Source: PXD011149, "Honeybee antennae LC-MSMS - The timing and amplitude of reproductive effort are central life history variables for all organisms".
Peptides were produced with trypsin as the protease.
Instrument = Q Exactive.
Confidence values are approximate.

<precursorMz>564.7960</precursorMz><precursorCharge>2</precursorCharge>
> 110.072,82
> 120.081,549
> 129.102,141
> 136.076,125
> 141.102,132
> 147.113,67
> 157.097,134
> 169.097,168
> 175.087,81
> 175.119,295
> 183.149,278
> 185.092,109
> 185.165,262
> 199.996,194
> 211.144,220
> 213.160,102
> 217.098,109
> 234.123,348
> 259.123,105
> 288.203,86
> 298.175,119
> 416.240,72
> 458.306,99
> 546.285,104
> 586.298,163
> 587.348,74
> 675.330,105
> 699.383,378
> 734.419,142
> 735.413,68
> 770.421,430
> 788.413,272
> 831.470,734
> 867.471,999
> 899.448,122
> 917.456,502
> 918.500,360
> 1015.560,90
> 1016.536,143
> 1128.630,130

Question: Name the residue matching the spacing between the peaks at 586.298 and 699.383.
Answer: The two peaks differ by 113.085; this matches leucine or isoleucine (L/I), residue mass 113.084.

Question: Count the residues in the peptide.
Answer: 9 residues in total.

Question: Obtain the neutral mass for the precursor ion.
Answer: That works out to 1127.577 Da: (m/z − 1.00728) × 2.

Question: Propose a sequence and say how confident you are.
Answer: NFPALTYFR
Estimated probability: 99%
Other candidates: none in contention

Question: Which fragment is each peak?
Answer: 120.081 immonium F, 136.076 immonium Y, 175.119 y1, 234.123 a2, 586.298 y4, 699.383 y5, 770.421 y6, 867.471 y7

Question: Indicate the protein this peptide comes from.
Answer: Uncharacterized protein LOC413936 isoform X1 (LOC413936, A0A7M7L6D3), residues 148 to 156.

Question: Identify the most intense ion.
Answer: Ion y7 is the peak at m/z 867.471: the last 7 residues (PALTYFR), charge 1+.